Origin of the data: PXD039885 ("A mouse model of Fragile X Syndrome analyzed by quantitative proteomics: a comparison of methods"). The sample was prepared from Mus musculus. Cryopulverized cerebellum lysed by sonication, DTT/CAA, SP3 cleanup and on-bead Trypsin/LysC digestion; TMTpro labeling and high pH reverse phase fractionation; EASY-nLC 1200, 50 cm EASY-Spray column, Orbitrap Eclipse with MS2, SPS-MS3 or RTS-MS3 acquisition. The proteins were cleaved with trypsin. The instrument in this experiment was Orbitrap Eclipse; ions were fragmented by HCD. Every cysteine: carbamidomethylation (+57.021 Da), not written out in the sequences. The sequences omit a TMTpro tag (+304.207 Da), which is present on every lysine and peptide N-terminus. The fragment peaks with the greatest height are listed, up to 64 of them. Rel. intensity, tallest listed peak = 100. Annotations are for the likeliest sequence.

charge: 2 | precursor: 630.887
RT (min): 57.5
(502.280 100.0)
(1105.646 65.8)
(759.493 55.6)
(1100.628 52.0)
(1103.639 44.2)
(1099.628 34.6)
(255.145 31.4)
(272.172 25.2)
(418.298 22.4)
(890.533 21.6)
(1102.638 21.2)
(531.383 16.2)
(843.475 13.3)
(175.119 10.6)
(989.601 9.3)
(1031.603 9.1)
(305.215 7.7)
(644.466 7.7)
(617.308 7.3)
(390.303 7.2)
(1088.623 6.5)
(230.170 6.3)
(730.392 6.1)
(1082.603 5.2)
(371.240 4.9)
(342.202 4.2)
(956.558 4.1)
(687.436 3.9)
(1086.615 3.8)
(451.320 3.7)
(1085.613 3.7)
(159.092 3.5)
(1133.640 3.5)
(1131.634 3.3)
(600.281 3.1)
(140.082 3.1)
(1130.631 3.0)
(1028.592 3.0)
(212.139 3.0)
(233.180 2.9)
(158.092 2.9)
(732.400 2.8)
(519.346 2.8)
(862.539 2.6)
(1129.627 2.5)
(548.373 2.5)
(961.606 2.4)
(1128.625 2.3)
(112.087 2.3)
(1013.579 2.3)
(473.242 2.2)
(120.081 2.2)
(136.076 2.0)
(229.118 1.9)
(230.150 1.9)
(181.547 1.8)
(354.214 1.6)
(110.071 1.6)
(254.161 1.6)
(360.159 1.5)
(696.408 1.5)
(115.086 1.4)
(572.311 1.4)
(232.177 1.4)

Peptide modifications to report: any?
No, none.

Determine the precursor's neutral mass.
It is 1259.759 Da, since (m/z − 1.00728) × 2 gives that value.

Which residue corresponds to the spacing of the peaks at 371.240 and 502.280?
The peaks are 131.040 apart, matching methionine (M) with residue mass 131.040.

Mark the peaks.
ion	m/z
y1	175.119
y2	272.172
y3	371.240
y4	502.280
y5	617.308
y6	730.392
y7	843.475
b1	418.298
b2	531.383
b3	644.466
b4	759.493
b5	890.533
b6	989.601
y1-NH3	158.092
y2-H2O	254.161
y2-NH3	255.145
y3-NH3	354.214
y5-NH3	600.281
a1	390.303
a5	862.539
a6	961.606
internal ID	229.118
internal LID	342.202
internal IDM	360.159
internal LIDM	473.242
imm R-NH3	112.087
intact tag	305.215

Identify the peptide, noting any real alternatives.
LLIDMVPR [0.99]

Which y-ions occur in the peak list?
y1, y2, y3, y4, y5, y6 and y7.